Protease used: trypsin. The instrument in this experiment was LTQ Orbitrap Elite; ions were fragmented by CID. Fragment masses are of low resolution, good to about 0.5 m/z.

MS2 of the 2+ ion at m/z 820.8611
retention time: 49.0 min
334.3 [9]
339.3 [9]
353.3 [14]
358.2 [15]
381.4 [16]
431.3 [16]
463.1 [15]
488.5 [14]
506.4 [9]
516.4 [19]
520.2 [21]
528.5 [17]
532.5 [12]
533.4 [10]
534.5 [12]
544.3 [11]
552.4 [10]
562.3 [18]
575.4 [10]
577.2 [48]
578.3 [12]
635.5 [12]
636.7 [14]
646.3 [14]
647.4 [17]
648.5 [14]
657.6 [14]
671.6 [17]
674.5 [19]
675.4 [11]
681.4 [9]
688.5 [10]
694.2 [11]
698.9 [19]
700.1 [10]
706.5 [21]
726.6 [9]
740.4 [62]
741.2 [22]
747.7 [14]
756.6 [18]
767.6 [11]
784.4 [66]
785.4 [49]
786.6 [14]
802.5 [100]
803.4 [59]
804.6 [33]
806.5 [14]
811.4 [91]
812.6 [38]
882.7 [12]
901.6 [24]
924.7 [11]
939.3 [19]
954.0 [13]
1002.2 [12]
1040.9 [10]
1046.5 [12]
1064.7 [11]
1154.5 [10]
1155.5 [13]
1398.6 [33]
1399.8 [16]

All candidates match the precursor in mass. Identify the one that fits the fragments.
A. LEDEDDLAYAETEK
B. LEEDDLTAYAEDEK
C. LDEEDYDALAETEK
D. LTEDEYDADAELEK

A; LEDEDDLAYAETEK.

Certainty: confident
Ions assigned:
- y7, 811.4
- y6, 740.4
- y5, 577.2
- y7 M+1, 812.6
- y12, 1398.6
- y12 M+1, 1399.8
- b3, 358.2
- y5 M+1, 578.3
- b9-H2O, 1046.5
- y10, 1154.5
- y4, 506.4